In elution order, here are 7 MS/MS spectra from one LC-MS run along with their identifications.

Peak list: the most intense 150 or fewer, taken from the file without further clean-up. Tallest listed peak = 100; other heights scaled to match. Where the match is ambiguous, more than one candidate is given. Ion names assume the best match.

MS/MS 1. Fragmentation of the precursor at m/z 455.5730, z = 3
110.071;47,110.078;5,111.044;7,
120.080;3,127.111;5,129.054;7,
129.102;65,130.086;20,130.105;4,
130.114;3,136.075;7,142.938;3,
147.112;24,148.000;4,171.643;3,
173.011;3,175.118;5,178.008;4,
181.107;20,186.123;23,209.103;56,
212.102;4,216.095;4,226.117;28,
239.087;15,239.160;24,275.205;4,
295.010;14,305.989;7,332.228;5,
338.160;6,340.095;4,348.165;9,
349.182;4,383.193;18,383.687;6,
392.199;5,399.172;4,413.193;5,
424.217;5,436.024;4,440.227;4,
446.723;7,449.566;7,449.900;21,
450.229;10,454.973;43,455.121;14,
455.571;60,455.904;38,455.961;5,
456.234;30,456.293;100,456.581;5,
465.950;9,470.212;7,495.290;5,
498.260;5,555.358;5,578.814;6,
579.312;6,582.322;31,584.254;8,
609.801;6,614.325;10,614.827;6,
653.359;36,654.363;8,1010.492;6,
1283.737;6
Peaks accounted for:
| m/z | ion |
|---|---|
| 147.112 | y1 |
| 275.205 | y2 |
| 332.228 | y3 |
| 495.290 | y4 |
| 582.322 | y5 |
| 653.359 | y6 |
| 614.325 | y12^2+ |
| 209.103 | b2 |
| 413.193 | b4 |
| 470.212 | b5 |
| 584.254 | b6 |
| 392.199 | b8^2+ |
| 609.801 | b12^2+ |
| 129.102 | y1-H2O |
| 130.086 | y1-NH3 |
| 338.160 | b3-H2O |
| 348.165 | b7-NH3^2+ |
| 383.193 | b8-H2O^2+ |
| 383.687 | b8-NH3^2+ |
| 181.107 | a2 |
| 449.566 | prec-H2O^3+ |
| 449.900 | prec-NH3^3+ |
| 455.571 | prec^3+ |
| 186.123 | internal GK |
| 110.071 | imm(H) |
| 120.080 | imm(F) |
| 136.075 | imm(Y) |
| 130.105 | y1-H2O isotope |
| 455.904 | prec^3+ isotope |
| 456.234 | prec^3+ 2nd isotope |
| 614.827 | y12^2+ isotope |
| 654.363 | y6 isotope |
Sequences that fit: {"HAFGGNKASYGKK": 0.99}

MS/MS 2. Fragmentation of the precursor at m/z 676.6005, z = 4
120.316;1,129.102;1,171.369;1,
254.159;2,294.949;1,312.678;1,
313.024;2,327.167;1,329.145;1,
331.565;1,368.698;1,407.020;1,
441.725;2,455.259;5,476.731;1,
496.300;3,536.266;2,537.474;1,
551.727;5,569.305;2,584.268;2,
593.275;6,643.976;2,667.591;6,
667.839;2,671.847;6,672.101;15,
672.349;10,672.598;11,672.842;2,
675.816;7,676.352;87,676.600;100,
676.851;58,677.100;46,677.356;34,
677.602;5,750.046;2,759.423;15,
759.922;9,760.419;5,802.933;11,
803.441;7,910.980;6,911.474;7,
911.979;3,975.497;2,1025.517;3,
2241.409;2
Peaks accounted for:
| m/z | ion |
|---|---|
| 455.259 | y4 |
| 569.305 | y5 |
| 759.423 | y13^2+ |
| 802.933 | y14^2+ |
| 910.980 | y16^2+ |
| 975.497 | y17^2+ |
| 254.159 | b2 |
| 496.300 | b4 |
| 312.678 | b5^2+ |
| 441.725 | b7^2+ |
| 593.275 | b10^2+ |
| 750.046 | b19^3+ |
| 129.102 | y1-H2O |
| 476.731 | b8-NH3^2+ |
| 584.268 | b10-H2O^2+ |
| 671.847 | prec-H2O^4+ |
| 672.101 | prec-NH3^4+ |
| 676.352 | prec^4+ |
| 672.349 | prec-NH3^4+ isotope |
| 672.598 | prec-NH3^4+ 2nd isotope |
| 676.600 | prec^4+ isotope |
| 676.851 | prec^4+ 2nd isotope |
| 677.100 | prec^4+ 3rd isotope |
| 759.922 | y13^2+ isotope |
| 760.419 | y13^2+ 2nd isotope |
| 803.441 | y14^2+ isotope |
| 911.474 | y16^2+ isotope |
| 911.979 | y16^2+ 2nd isotope |
Sequences that fit: {"RPNKQEESESPVERPLKENPPNK isolated at M+1": 0.90}

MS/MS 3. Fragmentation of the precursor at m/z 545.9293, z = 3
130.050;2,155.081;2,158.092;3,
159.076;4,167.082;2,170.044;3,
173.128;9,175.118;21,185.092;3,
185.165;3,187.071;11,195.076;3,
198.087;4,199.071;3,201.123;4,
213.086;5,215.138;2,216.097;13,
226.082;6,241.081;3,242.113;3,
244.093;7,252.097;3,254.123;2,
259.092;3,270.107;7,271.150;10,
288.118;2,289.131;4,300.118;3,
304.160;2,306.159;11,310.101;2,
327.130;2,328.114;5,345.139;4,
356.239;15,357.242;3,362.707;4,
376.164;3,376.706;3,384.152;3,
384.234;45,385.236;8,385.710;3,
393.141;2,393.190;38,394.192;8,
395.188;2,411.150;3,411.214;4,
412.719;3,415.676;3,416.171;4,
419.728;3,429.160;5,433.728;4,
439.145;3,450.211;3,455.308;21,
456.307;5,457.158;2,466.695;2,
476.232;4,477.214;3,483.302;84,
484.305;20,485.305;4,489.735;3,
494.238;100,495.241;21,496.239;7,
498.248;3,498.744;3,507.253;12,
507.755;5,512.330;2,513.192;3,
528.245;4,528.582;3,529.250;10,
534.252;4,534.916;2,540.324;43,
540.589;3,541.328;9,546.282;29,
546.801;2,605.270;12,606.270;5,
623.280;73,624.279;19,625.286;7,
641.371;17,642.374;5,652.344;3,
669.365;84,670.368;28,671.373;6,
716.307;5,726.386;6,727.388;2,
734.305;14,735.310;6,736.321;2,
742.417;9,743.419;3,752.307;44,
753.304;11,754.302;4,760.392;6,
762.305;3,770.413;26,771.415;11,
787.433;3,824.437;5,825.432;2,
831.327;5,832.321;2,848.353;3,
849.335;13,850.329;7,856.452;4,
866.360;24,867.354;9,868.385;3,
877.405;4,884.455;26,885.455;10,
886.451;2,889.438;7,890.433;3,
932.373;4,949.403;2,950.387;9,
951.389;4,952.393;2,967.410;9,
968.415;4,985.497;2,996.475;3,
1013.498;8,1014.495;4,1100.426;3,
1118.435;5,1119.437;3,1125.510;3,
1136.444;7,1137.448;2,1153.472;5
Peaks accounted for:
| m/z | ion |
|---|---|
| 175.118 | y1 |
| 306.159 | y2 |
| 393.190 | y3 |
| 494.238 | y4 |
| 623.280 | y5 |
| 866.360 | y7 |
| 967.410 | y8 |
| 1153.472 | y10 |
| 271.150 | b2 |
| 384.234 | b3 |
| 483.302 | b4 |
| 540.324 | b5 |
| 669.365 | b6 |
| 770.413 | b7 |
| 385.710 | b7^2+ |
| 884.455 | b8 |
| 1013.498 | b9 |
| 507.253 | b9^2+ |
| 158.092 | y1-NH3 |
| 289.131 | y2-NH3 |
| 376.164 | y3-NH3 |
| 477.214 | y4-NH3 |
| 605.270 | y5-H2O |
| 734.305 | y6-H2O |
| 848.353 | y7-H2O |
| 849.335 | y7-NH3 |
| 949.403 | y8-H2O |
| 950.387 | y8-NH3 |
| 1136.444 | y10-NH3 |
| 254.123 | b2-NH3 |
| 652.344 | b6-NH3 |
| 376.706 | b7-H2O^2+ |
| 433.728 | b8-H2O^2+ |
| 996.475 | b9-NH3 |
| 498.248 | b9-H2O^2+ |
| 1125.510 | b10-NH3 |
| 356.239 | a3 |
| 455.308 | a4 |
| 512.330 | a5 |
| 641.371 | a6 |
| 742.417 | a7 |
| 985.497 | a9 |
| 159.076 | internal GE-CO |
| 187.071 | internal GE |
| 198.087 | internal TN-H2O |
| 216.097 | internal TN |
| 226.082 | internal NE-H2O |
| 241.081 | internal EE-H2O |
| 244.093 | internal NE |
| 259.092 | internal EE |
| 270.107 | internal GET-H2O |
| 288.118 | internal GET |
| 327.130 | internal ETN-H2O |
| 345.139 | internal ETN |
| 357.242 | a3 isotope |
| 385.236 | b3 isotope |
| 394.192 | y3 isotope |
| 456.307 | a4 isotope |
| 484.305 | b4 isotope |
| 485.305 | b4 2nd isotope |
| 495.241 | y4 isotope |
| 507.755 | b9^2+ isotope |
| 541.328 | b5 isotope |
| 606.270 | y5-H2O isotope |
| 624.279 | y5 isotope |
| 625.286 | y5 2nd isotope |
| 642.374 | a6 isotope |
| 670.368 | b6 isotope |
| 671.373 | b6 2nd isotope |
| 735.310 | y6-H2O isotope |
| 736.321 | y6-H2O 2nd isotope |
| 743.419 | a7 isotope |
| 771.415 | b7 isotope |
| 885.455 | b8 isotope |
| 886.451 | b8 2nd isotope |
| 951.389 | y8-NH3 isotope |
| 952.393 | y8-NH3 2nd isotope |
| 968.415 | y8 isotope |
| 1014.495 | b9 isotope |
| 1137.448 | y10-NH3 isotope |
Sequences that fit: {"RNLVGETNEETSMR": 0.99}

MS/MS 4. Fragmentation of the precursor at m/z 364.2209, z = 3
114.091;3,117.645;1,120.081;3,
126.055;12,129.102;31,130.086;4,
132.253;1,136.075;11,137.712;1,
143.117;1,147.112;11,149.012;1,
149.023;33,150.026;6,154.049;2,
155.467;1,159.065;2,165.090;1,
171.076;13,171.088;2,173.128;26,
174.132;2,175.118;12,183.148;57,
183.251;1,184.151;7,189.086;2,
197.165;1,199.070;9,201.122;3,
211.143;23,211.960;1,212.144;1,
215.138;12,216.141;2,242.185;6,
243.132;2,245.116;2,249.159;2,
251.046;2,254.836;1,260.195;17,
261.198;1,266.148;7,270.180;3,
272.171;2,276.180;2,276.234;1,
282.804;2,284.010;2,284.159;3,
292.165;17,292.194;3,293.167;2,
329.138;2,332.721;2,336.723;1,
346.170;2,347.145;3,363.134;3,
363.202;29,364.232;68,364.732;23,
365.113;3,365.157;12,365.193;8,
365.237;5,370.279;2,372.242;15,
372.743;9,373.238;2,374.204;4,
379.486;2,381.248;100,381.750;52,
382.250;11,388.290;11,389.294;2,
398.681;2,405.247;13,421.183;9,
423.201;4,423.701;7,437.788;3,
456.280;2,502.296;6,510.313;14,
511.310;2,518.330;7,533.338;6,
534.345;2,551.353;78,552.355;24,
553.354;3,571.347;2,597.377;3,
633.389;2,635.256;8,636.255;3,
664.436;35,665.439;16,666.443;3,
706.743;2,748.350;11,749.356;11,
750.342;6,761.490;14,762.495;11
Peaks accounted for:
| m/z | ion |
|---|---|
| 147.112 | y1 |
| 260.195 | y2 |
| 388.290 | y3 |
| 551.353 | y4 |
| 276.180 | y4^2+ |
| 664.436 | y5 |
| 332.721 | y5^2+ |
| 761.490 | y6 |
| 381.248 | y6^2+ |
| 437.788 | y7^2+ |
| 292.194 | y7^3+ |
| 129.102 | y1-H2O |
| 130.086 | y1-NH3 |
| 242.185 | y2-H2O |
| 370.279 | y3-H2O |
| 533.338 | y4-H2O |
| 199.070 | b2-H2O |
| 189.086 | a2 |
| 173.128 | internal SL-CO |
| 183.148 | internal LP-CO |
| 201.122 | internal SL |
| 211.143 | internal LP |
| 292.165 | internal YK |
| 374.204 | internal PIY |
| 405.247 | internal IYK |
| 518.330 | internal IYKL |
| 136.075 | imm(Y) |
| 174.132 | internal SL-CO isotope |
| 184.151 | internal LP-CO isotope |
| 212.144 | internal LP isotope |
| 261.198 | y2 isotope |
| 293.167 | internal YK isotope |
| 381.750 | y6^2+ isotope |
| 382.250 | y6^2+ 2nd isotope |
| 389.294 | y3 isotope |
| 534.345 | y4-H2O isotope |
| 552.355 | y4 isotope |
| 553.354 | y4 2nd isotope |
| 665.439 | y5 isotope |
| 666.443 | y5 2nd isotope |
| 762.495 | y6 isotope |
Sequences that fit: {"ESLPIYKLK": 0.99}

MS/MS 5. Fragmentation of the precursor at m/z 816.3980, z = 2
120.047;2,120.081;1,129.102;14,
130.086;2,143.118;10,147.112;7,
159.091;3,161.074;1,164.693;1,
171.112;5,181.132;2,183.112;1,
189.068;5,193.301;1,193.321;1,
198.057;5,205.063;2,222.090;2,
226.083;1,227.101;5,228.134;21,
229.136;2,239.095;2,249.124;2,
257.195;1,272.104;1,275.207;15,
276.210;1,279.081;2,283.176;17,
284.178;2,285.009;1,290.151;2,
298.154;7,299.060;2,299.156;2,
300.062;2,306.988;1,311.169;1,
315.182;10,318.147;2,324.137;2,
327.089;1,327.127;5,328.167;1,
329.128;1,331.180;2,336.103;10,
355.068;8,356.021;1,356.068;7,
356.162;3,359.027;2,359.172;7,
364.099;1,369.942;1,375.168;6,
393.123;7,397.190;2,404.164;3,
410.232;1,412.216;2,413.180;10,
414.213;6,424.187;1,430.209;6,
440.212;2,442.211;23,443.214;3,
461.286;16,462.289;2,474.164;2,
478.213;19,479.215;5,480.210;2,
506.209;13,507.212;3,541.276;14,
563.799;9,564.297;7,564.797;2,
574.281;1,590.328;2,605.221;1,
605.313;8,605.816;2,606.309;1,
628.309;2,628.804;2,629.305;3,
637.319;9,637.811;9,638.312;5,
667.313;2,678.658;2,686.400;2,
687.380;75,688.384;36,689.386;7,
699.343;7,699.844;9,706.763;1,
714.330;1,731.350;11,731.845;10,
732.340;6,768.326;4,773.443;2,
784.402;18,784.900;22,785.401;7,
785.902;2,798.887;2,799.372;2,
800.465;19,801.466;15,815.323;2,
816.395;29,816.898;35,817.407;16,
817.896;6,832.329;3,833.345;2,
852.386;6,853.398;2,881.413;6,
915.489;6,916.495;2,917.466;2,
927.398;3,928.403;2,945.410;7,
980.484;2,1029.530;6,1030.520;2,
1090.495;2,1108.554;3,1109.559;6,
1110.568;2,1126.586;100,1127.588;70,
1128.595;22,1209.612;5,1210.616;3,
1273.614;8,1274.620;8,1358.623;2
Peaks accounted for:
| m/z | ion |
|---|---|
| 147.112 | y1 |
| 275.207 | y2 |
| 461.286 | y3 |
| 590.328 | y4 |
| 687.380 | y5 |
| 800.465 | y6 |
| 915.489 | y7 |
| 1029.530 | y8 |
| 1126.586 | y9 |
| 563.799 | y9^2+ |
| 1273.614 | y10 |
| 637.319 | y10^2+ |
| 731.350 | y12^2+ |
| 171.112 | b2 |
| 228.134 | b3 |
| 359.172 | b4 |
| 506.209 | b5 |
| 832.329 | b8 |
| 945.410 | b9 |
| 129.102 | y1-H2O |
| 130.086 | y1-NH3 |
| 257.195 | y2-H2O |
| 1109.559 | y9-NH3 |
| 605.313 | y10-CH4SO^2+ |
| 628.309 | y10-H2O^2+ |
| 699.343 | y12-CH4SO^2+ |
| 442.211 | b5-CH4SO |
| 881.413 | b9-CH4SO |
| 927.398 | b9-H2O |
| 143.118 | a2 |
| 331.180 | a4 |
| 478.213 | a5 |
| 784.402 | prec-CH4SO^2+ |
| 816.395 | prec^2+ |
| 161.074 | internal GM-CO |
| 189.068 | internal GM |
| 227.101 | internal PE |
| 279.081 | internal MM(+15.99) |
| 315.182 | internal WK |
| 327.127 | internal PND |
| 336.103 | internal GMM(+15.99) |
| 413.180 | internal PEW |
| 440.212 | internal PNDI |
| 474.164 | internal M(+15.99)PND |
| 541.276 | internal PEWK |
| 159.091 | imm(W) |
| 229.136 | b3 isotope |
| 276.210 | y2 isotope |
| 443.214 | b5-CH4SO isotope |
| 462.289 | y3 isotope |
| 479.215 | a5 isotope |
| 507.212 | b5 isotope |
| 564.297 | y9^2+ isotope |
| 564.797 | y9^2+ 2nd isotope |
| 605.816 | y10-CH4SO^2+ isotope |
| 688.384 | y5 isotope |
| 689.386 | y5 2nd isotope |
| 699.844 | y12-CH4SO^2+ isotope |
| 784.900 | prec-CH4SO^2+ isotope |
| 785.401 | prec-CH4SO^2+ 2nd isotope |
| 785.902 | prec-CH4SO^2+ 3rd isotope |
| 801.466 | y6 isotope |
| 816.898 | prec^2+ isotope |
| 817.407 | prec^2+ 2nd isotope |
| 916.495 | y7 isotope |
| 928.403 | b9-H2O isotope |
| 1110.568 | y9-NH3 isotope |
| 1127.588 | y9 isotope |
| 1128.595 | y9 2nd isotope |
| 1274.620 | y10 isotope |
Sequences that fit: {"GIGMM(+15.99)PNDIPEWKK": 0.98}

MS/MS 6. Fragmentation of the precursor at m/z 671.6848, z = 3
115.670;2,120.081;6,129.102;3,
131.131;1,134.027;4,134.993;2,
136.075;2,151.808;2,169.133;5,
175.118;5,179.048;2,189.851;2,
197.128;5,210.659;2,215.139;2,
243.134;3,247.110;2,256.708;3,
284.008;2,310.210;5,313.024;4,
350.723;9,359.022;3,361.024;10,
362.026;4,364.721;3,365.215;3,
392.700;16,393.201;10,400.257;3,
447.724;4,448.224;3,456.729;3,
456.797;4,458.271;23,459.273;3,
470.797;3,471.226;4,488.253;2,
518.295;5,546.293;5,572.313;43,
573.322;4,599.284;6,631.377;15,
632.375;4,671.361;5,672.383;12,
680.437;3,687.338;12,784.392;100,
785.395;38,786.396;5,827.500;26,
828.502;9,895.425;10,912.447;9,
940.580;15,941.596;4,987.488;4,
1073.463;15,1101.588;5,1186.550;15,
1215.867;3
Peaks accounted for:
| m/z | ion |
|---|---|
| 175.118 | y1 |
| 458.271 | y4 |
| 572.313 | y5 |
| 687.338 | y6 |
| 784.392 | y7 |
| 392.700 | y7^2+ |
| 1073.463 | y9 |
| 1186.550 | y10 |
| 631.377 | b5 |
| 364.721 | b6^2+ |
| 827.500 | b7 |
| 940.580 | b8 |
| 470.797 | b8^2+ |
| 895.425 | y8-H2O |
| 169.133 | internal PV-CO |
| 197.128 | internal PV |
| 215.139 | internal EL-CO |
| 243.134 | internal EL |
| 310.210 | internal PVL |
| 518.295 | internal KELF |
| 599.284 | internal PVLC(+57.02)Q(+0.98) |
| 120.081 | imm(F) |
| 393.201 | y7^2+ isotope |
| 459.273 | y4 isotope |
| 632.375 | b5 isotope |
| 785.395 | y7 isotope |
| 786.396 | y7 2nd isotope |
| 828.502 | b7 isotope |
Sequences that fit: {"LKELFPVLC(+57.02)Q(+0.98)PDNPSVR": 0.98}

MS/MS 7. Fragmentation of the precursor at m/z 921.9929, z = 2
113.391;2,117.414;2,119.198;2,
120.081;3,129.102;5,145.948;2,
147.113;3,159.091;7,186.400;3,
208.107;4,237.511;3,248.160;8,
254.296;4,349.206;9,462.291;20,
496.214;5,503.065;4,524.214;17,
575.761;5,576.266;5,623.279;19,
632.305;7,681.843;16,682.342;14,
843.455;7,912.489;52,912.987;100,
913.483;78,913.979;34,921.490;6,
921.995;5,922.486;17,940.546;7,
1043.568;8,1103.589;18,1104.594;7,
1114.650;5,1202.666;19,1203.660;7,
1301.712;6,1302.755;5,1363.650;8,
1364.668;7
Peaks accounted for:
| m/z | ion |
|---|---|
| 147.113 | y1 |
| 248.160 | y2 |
| 349.206 | y3 |
| 462.291 | y4 |
| 940.546 | y8 |
| 1103.589 | y9 |
| 1202.666 | y10 |
| 129.102 | y1-H2O |
| 208.107 | b2-H2O |
| 524.214 | b4-NH3 |
| 623.279 | b5-NH3 |
| 575.761 | b9-H2O^2+ |
| 632.305 | b10-H2O^2+ |
| 1363.650 | b11-NH3 |
| 681.843 | b11-H2O^2+ |
| 912.489 | prec-H2O^2+ |
| 912.987 | prec-NH3^2+ |
| 921.490 | prec^2+ |
| 159.091 | imm(W) |
| 576.266 | b9-H2O^2+ isotope |
| 682.342 | b11-H2O^2+ isotope |
| 913.483 | prec-NH3^2+ isotope |
| 913.979 | prec-NH3^2+ 2nd isotope |
| 921.995 | prec^2+ isotope |
| 1104.594 | y9 isotope |
| 1203.660 | y10 isotope |
Sequences that fit: {"QPEWVVYHELVLTTK isolated at M+1": 0.90}

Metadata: The origin of the sample is Homo sapiens. The proteins underwent trypsin digestion. Peptides were fragmented with HCD.